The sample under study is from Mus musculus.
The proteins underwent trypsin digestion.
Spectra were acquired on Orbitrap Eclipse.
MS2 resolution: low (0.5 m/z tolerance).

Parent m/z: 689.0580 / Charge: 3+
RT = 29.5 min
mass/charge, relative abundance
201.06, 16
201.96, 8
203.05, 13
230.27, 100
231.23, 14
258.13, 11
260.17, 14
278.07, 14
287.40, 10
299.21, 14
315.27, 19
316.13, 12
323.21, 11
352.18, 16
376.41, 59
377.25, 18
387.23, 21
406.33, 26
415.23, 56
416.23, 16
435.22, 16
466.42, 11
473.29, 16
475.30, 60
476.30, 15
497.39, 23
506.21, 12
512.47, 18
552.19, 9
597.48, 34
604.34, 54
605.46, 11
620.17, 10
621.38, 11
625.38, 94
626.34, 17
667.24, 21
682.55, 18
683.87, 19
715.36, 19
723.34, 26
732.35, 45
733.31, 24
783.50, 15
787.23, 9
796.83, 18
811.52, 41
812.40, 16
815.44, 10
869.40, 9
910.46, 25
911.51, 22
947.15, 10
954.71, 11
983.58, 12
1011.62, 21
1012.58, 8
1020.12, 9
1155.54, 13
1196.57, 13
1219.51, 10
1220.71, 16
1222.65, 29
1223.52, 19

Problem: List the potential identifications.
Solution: (tmt)-GQPIWVTANHQEVK(tmt), almost certain, 99%

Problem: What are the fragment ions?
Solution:
376.41 → y1
475.30 → y2
604.34 → y3
732.35 → y4
869.40 → y5
435.22 → y5++
983.58 → y6
1155.54 → y8
415.23 → b2
512.47 → b3
625.38 → b4
811.52 → b5
910.46 → b6
1011.62 → b7
506.21 → b7++
1196.57 → b9
667.24 → b10++
715.36 → y4-NH3
497.39 → b7-H2O++
387.23 → a2
377.25 → y1 iso1
416.23 → b2 iso1
476.30 → y2 iso1
605.46 → y3 iso1
626.34 → b4 iso1
733.31 → y4 iso1
812.40 → b5 iso1
1012.58 → b7 iso1

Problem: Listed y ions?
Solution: y1, y2, y3, y4, y5, y6 and y8.